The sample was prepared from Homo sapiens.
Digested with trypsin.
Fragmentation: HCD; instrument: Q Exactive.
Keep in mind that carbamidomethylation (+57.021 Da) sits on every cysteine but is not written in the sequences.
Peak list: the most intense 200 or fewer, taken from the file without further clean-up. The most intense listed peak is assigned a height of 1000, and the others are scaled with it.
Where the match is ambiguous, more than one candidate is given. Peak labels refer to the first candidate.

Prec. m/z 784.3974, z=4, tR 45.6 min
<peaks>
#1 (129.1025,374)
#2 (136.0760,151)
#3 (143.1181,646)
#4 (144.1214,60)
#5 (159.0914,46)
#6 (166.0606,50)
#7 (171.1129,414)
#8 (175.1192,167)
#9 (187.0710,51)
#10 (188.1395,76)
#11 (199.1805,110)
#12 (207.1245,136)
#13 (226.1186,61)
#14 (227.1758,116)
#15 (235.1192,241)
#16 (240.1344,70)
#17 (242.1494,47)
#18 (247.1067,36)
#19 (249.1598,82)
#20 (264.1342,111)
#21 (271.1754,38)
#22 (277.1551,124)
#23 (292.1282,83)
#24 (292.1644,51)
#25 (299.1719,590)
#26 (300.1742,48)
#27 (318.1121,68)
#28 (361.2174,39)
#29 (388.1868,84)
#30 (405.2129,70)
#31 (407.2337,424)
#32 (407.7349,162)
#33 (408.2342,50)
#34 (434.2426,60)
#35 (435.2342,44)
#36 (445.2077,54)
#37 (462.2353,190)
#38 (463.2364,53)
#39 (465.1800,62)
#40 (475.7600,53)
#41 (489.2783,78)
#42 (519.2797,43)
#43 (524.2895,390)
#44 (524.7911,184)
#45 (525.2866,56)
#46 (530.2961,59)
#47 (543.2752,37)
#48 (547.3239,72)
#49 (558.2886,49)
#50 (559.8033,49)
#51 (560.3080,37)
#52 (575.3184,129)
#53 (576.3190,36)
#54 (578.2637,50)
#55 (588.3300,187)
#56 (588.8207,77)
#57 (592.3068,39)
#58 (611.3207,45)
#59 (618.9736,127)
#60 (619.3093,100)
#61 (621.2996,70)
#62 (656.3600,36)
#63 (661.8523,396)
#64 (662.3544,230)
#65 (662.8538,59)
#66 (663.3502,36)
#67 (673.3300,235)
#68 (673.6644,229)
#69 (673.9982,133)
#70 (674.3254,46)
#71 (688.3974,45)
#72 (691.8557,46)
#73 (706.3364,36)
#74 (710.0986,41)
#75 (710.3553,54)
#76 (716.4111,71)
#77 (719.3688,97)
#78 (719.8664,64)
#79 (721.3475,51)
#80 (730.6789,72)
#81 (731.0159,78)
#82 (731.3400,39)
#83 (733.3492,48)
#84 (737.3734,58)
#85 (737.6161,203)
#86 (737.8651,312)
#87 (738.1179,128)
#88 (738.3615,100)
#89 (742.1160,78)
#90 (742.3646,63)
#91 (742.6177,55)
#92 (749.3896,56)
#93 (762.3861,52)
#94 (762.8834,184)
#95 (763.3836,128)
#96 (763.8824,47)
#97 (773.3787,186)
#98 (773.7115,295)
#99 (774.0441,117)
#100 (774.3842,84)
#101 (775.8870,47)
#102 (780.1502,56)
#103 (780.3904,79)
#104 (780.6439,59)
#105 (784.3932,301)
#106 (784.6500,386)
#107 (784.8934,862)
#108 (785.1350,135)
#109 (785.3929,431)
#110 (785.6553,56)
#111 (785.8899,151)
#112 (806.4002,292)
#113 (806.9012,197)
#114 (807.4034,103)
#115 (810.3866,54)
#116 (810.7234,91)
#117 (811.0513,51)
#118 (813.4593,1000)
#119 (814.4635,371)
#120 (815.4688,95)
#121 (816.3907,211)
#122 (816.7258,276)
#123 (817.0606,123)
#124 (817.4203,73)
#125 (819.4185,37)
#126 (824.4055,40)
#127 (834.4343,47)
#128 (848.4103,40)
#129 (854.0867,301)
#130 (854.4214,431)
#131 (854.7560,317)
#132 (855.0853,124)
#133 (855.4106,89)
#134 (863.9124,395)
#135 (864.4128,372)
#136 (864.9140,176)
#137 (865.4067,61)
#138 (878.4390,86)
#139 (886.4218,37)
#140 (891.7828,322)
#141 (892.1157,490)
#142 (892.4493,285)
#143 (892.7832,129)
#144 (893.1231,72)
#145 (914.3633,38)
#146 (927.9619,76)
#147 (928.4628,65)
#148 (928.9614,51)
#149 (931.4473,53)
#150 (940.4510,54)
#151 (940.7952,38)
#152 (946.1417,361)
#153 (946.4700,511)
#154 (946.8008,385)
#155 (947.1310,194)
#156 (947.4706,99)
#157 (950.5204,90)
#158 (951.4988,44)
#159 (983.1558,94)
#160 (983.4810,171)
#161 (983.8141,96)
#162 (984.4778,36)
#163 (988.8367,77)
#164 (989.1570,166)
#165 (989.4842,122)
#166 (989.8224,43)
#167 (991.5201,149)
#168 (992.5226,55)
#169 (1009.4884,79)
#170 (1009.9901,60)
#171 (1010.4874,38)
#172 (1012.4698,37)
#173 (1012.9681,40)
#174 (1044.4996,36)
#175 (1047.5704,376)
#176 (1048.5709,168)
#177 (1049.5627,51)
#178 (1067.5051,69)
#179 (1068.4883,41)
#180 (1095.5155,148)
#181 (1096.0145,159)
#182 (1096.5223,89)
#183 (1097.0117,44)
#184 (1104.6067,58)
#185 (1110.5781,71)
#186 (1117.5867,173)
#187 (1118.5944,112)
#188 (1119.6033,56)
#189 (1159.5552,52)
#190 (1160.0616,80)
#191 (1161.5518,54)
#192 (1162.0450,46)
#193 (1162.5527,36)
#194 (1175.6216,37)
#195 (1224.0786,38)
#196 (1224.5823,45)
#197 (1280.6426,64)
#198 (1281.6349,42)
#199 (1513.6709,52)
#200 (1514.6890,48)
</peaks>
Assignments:
175.1192  y1 +R
361.2174  y3 +SV
489.2783  y4 +Q
716.4111  y6 +QV
813.4593  y7 +P
407.2337  y7++
950.5204  y8 +H
475.7600  y8++
1047.5704  y9 +P
524.2895  y9++
559.8033  y10++ +A
1175.6216  y11 +G
661.8523  y12++ +F
719.3688  y13++ +D
762.8834  y14++ +S
806.4002  y15++ +S
863.9124  y16++ +D
927.9619  y17++ +K
618.9736  y17+++
1009.4884  y18++ +Y
673.3300  y18+++
1095.5155  y20++ +GD
730.6789  y20+++
1159.5552  y21++ +K
773.3787  y21+++
1224.0786  y22++ +E
816.3907  y22+++
854.0867  y23+++ +L
891.7828  y24+++ +L
946.1417  y25+++ +Y
171.1129  b2 +GL
299.1719  b3 +Q
462.2353  b4 +Y
575.3184  b5 +L
688.3974  b6 +L
1117.5867  b10
1280.6426  b11 +Y
762.3861  b13++ +KD
1044.4996  b19++
1161.5518  b21++ +PH
710.3553  y13-H2O++
445.2077  b4-NH3
558.2886  b5-NH3
143.1181  a2
271.1754  a3
434.2426  a4
547.3239  a5
784.3932  prec++++
199.1805  internal-LL-CO
207.1245  internal-PH-CO
226.1186  internal-PQ
227.1758  internal-LL
235.1192  internal-PH
242.1494  internal-LQ
249.1598  internal-YL-CO
264.1342  internal-QY-CO
277.1551  internal-YL
292.1282  internal-QY
292.1644  internal-YK
405.2129  internal-LQY
519.2797  internal-YLLE
136.0760  Y immonium
144.1214  a2 13C
300.1742  b3 13C
407.7349  y7++ 13C
408.2342  y7++ 13C2
463.2364  b4 13C
524.7911  y9++ 13C
560.3080  y10++ 13C
576.3190  b5 13C
619.3093  y17+++ 13C
662.3544  y12++ 13C
662.8538  y12++ 13C2
663.3502  y12++ 13C3
673.6644  y18+++ 13C
673.9982  y18+++ 13C2
719.8664  y13++ 13C
731.0159  y20+++ 13C
763.3836  y14++ 13C
763.8824  y14++ 13C2
773.7115  y21+++ 13C
774.0441  y21+++ 13C2
774.3842  y21+++ 13C3
784.6500  prec++++ 13C
806.9012  y15++ 13C
807.4034  y15++ 13C2
814.4635  y7 13C
815.4688  y7 13C2
816.7258  y22+++ 13C
817.0606  y22+++ 13C2
854.4214  y23+++ 13C
854.7560  y23+++ 13C2
855.0853  y23+++ 13C3
864.4128  y16++ 13C
864.9140  y16++ 13C2
892.1157  y24+++ 13C
892.4493  y24+++ 13C2
892.7832  y24+++ 13C3
928.4628  y17++ 13C
928.9614  y17++ 13C2
946.4700  y25+++ 13C
946.8008  y25+++ 13C2
947.1310  y25+++ 13C3
1009.9901  y18++ 13C
1010.4874  y18++ 13C2
1048.5709  y9 13C
1096.0145  y20++ 13C
1096.5223  y20++ 13C2
1118.5944  b10 13C
1119.6033  b10 13C2
1160.0616  y21++ 13C
1162.0450  b21++ 13C
1162.5527  b21++ 13C2
1224.5823  y22++ 13C
1281.6349  b11 13C
Candidates, best first:
#1 GLQYLLEKGDYKDSSDFGAPHPQVQSVR	99%
PTMs: none | Calculated mass: 3133.5469 Da | Mass error: +4.3 ppm | Explained intensity: 72% | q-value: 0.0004 | Source protein: Beta-crystallin B2 (CRYBB2, P43320) | Protein positions: 161-188 | Organism: Homo sapiens | Order taken from the database: G1-L2, G9-D10, Q23-V24, S26-V27